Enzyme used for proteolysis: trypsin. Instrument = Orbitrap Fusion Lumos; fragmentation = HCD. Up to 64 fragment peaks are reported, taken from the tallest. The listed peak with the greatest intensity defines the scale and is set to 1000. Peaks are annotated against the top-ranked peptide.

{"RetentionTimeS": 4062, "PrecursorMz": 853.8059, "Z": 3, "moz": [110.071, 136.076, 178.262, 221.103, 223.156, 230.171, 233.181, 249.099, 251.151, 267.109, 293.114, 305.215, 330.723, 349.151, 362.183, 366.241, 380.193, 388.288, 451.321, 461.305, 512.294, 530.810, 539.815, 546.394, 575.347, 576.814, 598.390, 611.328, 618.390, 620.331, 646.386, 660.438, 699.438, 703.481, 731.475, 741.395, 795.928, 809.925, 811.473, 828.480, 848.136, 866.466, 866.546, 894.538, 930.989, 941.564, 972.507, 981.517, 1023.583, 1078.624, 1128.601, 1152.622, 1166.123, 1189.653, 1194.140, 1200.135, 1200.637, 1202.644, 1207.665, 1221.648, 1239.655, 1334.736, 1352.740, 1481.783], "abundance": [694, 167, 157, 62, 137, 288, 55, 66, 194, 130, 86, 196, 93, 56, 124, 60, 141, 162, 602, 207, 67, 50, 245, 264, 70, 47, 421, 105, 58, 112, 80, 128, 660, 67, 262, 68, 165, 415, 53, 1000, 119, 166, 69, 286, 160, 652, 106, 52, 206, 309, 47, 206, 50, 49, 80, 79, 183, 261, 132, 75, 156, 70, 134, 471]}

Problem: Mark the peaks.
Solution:
immonium H 110.071
immonium Y 136.076
HL-CO internal 223.156
EH-H2O internal 249.099
HL internal 251.151
EH internal 267.109
YE internal 293.114
whole tag 305.215
b(3)^2 330.723
NAY internal 349.151
LEH-H2O internal 362.183
b(4)^2 366.241
LEH internal 380.193
y(1) 451.321
b(6)^2 512.294
y(6)-H2O^2 530.810
y(6)^2 539.815
b(2) 546.394
b(7)^2 576.814
y(2) 598.390
b(8)-H2O^2 611.328
K(+304.21)NA internal 618.390
b(8)^2 620.331
b(3) 660.438
y(3) 699.438
a(4) 703.481
b(4) 731.475
b(10)^2 741.395
b(11)^2 809.925
y(4) 828.480
prec-NH3^3 848.136
b(12)^2 866.466
a(5) 866.546
b(5) 894.538
b(13)^2 930.989
y(5) 941.564
b(14)-H2O^2 972.507
b(14)^2 981.517
b(6) 1023.583
y(6) 1078.624
b(7) 1152.622
y(7)-H2O 1189.653
y(7) 1207.665
b(8)-H2O 1221.648
b(8) 1239.655
b(9)-H2O 1334.736
b(9) 1352.740
b(10) 1481.783

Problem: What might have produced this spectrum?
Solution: LK(+304.21)NAYEESLEHLETFK(+304.21)
Posterior probability: 98%
Close rivals: nothing close